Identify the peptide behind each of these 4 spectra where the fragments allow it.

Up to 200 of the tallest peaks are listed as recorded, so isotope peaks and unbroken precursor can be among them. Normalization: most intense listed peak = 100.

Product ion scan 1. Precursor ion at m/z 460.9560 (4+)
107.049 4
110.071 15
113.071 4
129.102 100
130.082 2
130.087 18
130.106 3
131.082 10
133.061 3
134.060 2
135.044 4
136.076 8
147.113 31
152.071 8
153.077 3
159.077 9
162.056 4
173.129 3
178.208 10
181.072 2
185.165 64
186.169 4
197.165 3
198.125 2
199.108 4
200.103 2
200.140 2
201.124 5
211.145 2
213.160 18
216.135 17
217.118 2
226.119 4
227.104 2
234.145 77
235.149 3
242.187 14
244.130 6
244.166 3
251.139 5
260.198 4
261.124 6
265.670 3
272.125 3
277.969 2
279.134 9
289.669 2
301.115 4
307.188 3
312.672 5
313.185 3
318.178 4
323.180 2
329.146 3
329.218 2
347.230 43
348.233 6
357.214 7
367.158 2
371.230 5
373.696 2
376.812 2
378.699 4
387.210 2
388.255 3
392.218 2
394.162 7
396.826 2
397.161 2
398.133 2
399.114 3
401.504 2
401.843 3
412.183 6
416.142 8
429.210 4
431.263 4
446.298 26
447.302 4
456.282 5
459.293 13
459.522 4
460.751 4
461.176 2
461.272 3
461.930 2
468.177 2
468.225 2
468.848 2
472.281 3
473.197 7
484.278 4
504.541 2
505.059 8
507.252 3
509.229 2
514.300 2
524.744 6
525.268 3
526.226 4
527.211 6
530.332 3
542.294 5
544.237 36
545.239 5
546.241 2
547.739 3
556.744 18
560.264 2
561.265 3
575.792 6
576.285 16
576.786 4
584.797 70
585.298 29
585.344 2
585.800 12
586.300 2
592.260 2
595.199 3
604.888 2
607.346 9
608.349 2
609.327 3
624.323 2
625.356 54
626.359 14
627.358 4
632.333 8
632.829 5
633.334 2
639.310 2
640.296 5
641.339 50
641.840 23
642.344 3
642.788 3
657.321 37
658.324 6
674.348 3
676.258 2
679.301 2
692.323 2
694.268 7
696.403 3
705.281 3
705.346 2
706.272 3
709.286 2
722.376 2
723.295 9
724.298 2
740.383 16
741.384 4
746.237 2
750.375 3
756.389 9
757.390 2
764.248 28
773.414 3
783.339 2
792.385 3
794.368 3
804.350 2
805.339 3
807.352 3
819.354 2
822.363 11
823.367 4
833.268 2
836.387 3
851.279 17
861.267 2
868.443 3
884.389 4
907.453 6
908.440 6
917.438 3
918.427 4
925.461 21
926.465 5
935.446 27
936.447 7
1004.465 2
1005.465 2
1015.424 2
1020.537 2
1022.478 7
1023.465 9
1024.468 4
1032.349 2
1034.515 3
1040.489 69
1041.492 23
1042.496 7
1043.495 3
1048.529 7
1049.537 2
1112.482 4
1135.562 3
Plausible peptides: unknown
Observed mass: 1839.795 Da

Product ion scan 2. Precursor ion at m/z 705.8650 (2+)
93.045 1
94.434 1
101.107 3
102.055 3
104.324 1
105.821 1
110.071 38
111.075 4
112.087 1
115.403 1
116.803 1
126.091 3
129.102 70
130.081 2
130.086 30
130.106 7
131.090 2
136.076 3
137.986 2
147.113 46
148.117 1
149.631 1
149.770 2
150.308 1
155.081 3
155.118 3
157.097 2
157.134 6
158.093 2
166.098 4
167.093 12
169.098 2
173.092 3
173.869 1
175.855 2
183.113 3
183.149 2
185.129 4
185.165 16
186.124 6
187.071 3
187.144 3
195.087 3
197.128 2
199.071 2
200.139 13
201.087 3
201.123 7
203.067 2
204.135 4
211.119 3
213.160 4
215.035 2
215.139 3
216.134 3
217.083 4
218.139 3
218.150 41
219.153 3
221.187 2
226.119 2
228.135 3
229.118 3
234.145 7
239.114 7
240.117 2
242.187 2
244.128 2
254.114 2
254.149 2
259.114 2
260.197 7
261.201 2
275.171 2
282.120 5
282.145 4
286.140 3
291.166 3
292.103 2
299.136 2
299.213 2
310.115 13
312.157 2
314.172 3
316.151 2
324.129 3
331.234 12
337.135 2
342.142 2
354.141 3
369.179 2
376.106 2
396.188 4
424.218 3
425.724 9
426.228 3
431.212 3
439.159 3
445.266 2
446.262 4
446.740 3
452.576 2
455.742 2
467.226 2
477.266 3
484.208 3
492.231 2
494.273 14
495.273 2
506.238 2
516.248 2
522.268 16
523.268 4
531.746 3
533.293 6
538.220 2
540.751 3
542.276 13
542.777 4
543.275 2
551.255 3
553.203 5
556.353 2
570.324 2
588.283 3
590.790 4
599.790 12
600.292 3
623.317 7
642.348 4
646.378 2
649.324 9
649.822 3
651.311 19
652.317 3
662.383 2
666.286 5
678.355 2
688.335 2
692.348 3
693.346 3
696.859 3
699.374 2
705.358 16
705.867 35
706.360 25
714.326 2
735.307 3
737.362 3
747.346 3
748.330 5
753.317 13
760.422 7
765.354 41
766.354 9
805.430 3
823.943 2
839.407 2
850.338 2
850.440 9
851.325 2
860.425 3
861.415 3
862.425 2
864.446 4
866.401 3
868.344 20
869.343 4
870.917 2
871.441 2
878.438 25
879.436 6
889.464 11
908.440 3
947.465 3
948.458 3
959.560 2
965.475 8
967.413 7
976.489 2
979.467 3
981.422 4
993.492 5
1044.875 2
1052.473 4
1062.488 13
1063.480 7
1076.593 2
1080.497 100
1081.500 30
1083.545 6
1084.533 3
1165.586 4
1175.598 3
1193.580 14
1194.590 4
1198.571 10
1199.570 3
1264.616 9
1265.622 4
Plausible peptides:
1. [+42.0106]-YILTVMSDN[+0.9840]LKA: very high, 99%
Molecular formula: C63H103N13O21S; Theoretical neutral mass: 1409.7112 Da; Mass error: +3.0 ppm; Bonds covered: 6 of 11; Observed mass: 1409.715 Da
Peak identities: b9 (1080.497) | y2 (218.150) | prec(2+) (705.867) | b9 iso1 (1081.500) | prec(2+) iso1 (706.360) | y8 (878.438) | b10 (1193.580) | y2-H2O (200.139) | b9-H2O (1062.488) | y3 (331.234) | b7 (850.440) | b8 (965.475) | b9-H2O iso1 (1063.480) | y2-NH3 (201.123) | b4 (533.293) | y8 iso1 (879.436) | y4 (446.262) | b10 iso1 (1194.590) | a10 (1165.586) | y8-NH3(2+) (431.212) | immonium K (101.107) | y2 iso1 (219.153) | y8-H2O (860.425) | y8-NH3 (861.415) | b8-H2O (947.465) | immonium Y (136.076) | y9 (979.467) | prec-H2O(2+) (696.859) | a2 (291.166) | b8-H2O iso1 (948.458) | y6-NH3(2+) (316.151) | y8-NH3 iso1 (862.425)

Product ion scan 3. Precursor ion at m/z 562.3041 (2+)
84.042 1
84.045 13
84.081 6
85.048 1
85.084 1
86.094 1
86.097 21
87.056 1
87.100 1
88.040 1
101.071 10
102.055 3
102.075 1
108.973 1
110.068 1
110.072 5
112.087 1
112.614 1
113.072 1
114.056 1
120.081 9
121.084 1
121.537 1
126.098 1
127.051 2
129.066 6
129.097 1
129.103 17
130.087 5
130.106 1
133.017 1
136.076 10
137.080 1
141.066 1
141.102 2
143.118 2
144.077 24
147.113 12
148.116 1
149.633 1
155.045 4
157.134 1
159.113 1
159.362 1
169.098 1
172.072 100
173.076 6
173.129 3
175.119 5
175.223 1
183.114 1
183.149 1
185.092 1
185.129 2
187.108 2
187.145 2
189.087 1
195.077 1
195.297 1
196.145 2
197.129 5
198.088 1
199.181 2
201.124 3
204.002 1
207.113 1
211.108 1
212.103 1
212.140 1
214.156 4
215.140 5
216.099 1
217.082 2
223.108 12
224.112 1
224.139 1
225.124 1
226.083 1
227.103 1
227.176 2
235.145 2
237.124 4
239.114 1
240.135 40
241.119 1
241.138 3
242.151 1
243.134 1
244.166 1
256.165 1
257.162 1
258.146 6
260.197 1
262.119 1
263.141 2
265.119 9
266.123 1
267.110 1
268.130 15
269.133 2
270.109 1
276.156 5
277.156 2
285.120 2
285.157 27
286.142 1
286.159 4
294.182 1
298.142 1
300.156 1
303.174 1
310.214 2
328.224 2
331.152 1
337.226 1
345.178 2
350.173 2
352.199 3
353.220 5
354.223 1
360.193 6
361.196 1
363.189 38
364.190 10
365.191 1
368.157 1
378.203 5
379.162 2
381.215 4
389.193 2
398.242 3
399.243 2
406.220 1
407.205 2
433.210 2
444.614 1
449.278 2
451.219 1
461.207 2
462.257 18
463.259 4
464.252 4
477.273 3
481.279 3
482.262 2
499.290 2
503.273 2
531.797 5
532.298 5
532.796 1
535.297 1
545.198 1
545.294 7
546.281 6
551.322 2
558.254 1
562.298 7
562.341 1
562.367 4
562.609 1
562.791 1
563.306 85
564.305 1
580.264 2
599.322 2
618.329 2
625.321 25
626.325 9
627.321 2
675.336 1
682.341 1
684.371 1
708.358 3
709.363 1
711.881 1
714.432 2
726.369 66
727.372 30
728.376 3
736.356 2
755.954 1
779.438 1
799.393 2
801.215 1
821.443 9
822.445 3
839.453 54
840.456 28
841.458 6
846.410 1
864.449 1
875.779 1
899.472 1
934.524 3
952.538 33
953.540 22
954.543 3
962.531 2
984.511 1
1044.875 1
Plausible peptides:
1. [+42.0106]-Q[+0.9840]ILTYVSEK: moderate, 75%
2. [+42.0106]-QILTYVSEK as its M+1 isotope: very low, 15%
Observed mass: 1122.594 Da
Peak identities (top candidate): y6 (726.369) | y7 (839.453) | y3 (363.189) | y8 (952.538) | y6 iso1 (727.372) | y7 iso1 (840.456) | y5 (625.321) | y8 iso1 (953.540) | immonium L/I (86.097) | y4 (462.257) | y1-H2O (129.103) | immonium E-H2O (84.045) | y1 (147.113) | int TYV (364.190) | immonium Y (136.076) | y5 iso1 (626.325) | y7-H2O (821.443) | int TY (265.119) | prec(2+) (562.298) | immonium K-NH3 (84.081) | int LTY-H2O (360.193) | y7 iso2 (841.458) | y2-H2O (258.146) | y2 (276.156) | y1-NH3 (130.087) | int LT-H2O (197.129) | int LT (215.140) | int LTY (378.203) | int TY-CO (237.124) | y4 iso1 (463.259) | y8 iso2 (954.543) | int LTYV (477.273) | y6-H2O (708.358) | y7-H2O iso1 (822.445) | immonium E (102.055) | y6 iso2 (728.376) | y8-H2O (934.524) | int ILT-H2O (310.214) | int IL-CO (199.181) | int LT-CO (187.145) | int IL (227.176) | y3-H2O (345.178) | int YV-CO (235.145) | int YVS (350.173) | int ILT (328.224) | y5 iso2 (627.321) | int SE (217.082) | y2 iso1 (277.156) | int YV (263.141) | int VS (187.108) | int LTY-H2O iso1 (361.196) | int TY iso1 (266.123) | y1-H2O iso1 (130.106) | y6-H2O iso1 (709.363) | int TYV iso1 (365.191) | int TYVS (451.219) | immonium L/I iso1 (87.100) | int SE-CO (189.087) | y1 iso1 (148.116) | int VS-H2O (169.098) | immonium Y iso1 (137.080) | int VS-CO (159.113) | immonium E-H2O iso1 (85.048) | immonium K-NH3 iso1 (85.084)

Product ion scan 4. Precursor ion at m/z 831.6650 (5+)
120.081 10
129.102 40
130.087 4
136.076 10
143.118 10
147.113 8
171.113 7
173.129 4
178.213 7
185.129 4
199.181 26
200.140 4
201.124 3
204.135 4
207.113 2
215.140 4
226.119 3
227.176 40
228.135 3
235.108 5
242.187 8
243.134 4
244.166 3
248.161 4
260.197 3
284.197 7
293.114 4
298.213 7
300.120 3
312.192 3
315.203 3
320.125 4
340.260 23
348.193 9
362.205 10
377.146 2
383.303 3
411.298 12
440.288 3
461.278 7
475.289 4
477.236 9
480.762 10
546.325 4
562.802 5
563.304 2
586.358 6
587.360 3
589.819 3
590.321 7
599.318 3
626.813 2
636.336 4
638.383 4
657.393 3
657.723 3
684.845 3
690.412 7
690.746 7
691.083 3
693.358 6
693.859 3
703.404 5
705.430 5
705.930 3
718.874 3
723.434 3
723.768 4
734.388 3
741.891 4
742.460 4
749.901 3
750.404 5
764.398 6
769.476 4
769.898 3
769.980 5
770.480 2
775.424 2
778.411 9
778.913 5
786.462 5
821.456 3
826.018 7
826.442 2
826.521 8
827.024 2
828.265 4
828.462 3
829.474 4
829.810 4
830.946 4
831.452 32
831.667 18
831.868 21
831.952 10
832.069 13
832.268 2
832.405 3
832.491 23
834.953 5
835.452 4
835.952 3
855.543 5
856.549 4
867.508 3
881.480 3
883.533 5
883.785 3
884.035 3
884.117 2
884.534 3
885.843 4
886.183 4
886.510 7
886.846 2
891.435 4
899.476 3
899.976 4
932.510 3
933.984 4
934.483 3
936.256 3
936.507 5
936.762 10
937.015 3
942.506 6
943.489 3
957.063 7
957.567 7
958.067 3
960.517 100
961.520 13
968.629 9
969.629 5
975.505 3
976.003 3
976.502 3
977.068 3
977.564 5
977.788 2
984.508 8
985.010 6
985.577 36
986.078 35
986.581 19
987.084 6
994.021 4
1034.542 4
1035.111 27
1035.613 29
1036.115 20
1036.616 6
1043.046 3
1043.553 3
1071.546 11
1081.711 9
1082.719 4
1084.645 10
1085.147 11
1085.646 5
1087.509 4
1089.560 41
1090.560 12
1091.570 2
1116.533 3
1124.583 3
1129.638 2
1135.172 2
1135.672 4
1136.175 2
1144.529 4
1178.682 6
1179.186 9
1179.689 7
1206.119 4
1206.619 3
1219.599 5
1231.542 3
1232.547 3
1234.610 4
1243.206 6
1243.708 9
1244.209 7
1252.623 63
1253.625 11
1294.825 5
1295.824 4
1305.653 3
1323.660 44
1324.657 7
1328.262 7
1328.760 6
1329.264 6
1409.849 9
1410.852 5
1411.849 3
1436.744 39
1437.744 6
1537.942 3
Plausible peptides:
1. GIIKPEENKDFNIGIESTVVGFDLKDNVLILRPGAITK as its M+1 isotope: high, 90%
Molecular formula: C188H310N48O57; Theoretical neutral mass: 4152.2834 Da; Bonds covered: 29 of 37; Observed mass: 4153.289 Da (M+1 peak)
Peak identities: y1-H2O (129.102) | y18(2+) (985.577) | y18(2+) iso1 (986.078) | y19(2+) iso1 (1035.613) | y19(2+) (1035.111) | int LIL (340.260) | y19(2+) iso2 (1036.115) | y18(2+) iso2 (986.581) | y20(2+) iso1 (1085.147) | immonium F (120.081) | y20(2+) (1084.645) | a2 (143.118) | y10 (1081.711) | y23(2+) iso1 (1243.708) | y22(2+) iso1 (1179.186) | y13 (1409.849) | y9 (968.629) | b14(2+) (778.411) | y1 (147.113) | y15(2+) iso1 (826.521) | b18-H2O(2+) (984.508) | y23(2+) iso2 (1244.209) | y25(3+) iso2 (886.510) | y17(2+) iso1 (957.567) | y19(3+) (690.412) | y22(2+) iso2 (1179.689) | y15(2+) (826.018) | y17(2+) (957.063) | b3 (284.197) | y25(2+) (1328.262) | y19(3+) iso1 (690.746) | b2 (171.113) | y25(2+) iso2 (1329.264) | y25(2+) iso1 (1328.760) | b12(2+) (693.358) | y19(2+) iso3 (1036.616) | y22(2+) (1178.682) | b18-H2O(2+) iso1 (985.010) | y23(2+) (1243.206) | y6 (586.358) | y18(2+) iso3 (987.084) | y13 iso1 (1410.852) | b7-NH3 (750.404) | y14(2+) iso1 (769.980) | y9 iso1 (969.629) | y16(2+) (883.533) | b14(2+) iso1 (778.913) | y20(2+) iso2 (1085.646) | y12 (1294.825) | y8 (855.543) | b15(2+) (834.953) | y18-NH3(2+) iso1 (977.564) | b10(2+) (562.802) | y13(2+) (705.430) | b19-NH3(2+) (1034.542) | y8 iso1 (856.549) | y2 (248.161) | y12 iso1 (1295.824) | y1-NH3 (130.087) | b11(2+) (636.336) | y25(3+) (885.843) | y14(2+) (769.476) | b16(2+) iso1 (899.976) | b6 (638.383) | y25(3+) iso1 (886.183) | y21(2+) iso1 (1135.672) | b17-H2O(2+) (933.984) | int GFD (320.125) | y20(3+) iso1 (723.768) | y10 iso1 (1082.719) | b15(2+) iso1 (835.452) | y7 (742.460) | y18-NH3(2+) (977.068) | y13(2+) iso1 (705.930) | b16(2+) (899.476) | b12(2+) iso1 (693.859) | y13 iso2 (1411.849) | b13(2+) (749.901) | b8 (881.480) | y6 iso1 (587.360) | y19(3+) iso2 (691.083) | b19(2+) iso1 (1043.553) | y16(2+) iso1 (884.035) | b12-NH3(2+) (684.845) | b17-H2O(2+) iso1 (934.483) | int NVLI (440.288) | y20(3+) (723.434) | y18(3+) iso1 (657.723) | y16(2+) iso2 (884.534) | b14-NH3(2+) (769.898) | y14 (1537.942) | int PGA (226.119) | y17(2+) iso2 (958.067) | b15(2+) iso2 (835.952) | b19(2+) (1043.046) | y18(3+) (657.393) | y25(3+) iso3 (886.846) | y15(2+) iso2 (827.024) | int DFN (377.146) | y31(3+) (1129.638) | y21(2+) iso2 (1136.175) | y14(2+) iso2 (770.480) | b15-NH3(2+) (826.442) | y21(2+) (1135.172) | b10(2+) iso1 (563.304)

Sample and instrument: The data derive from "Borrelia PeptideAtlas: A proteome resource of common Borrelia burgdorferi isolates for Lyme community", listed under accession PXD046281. Species of origin: Borreliella burgdorferi.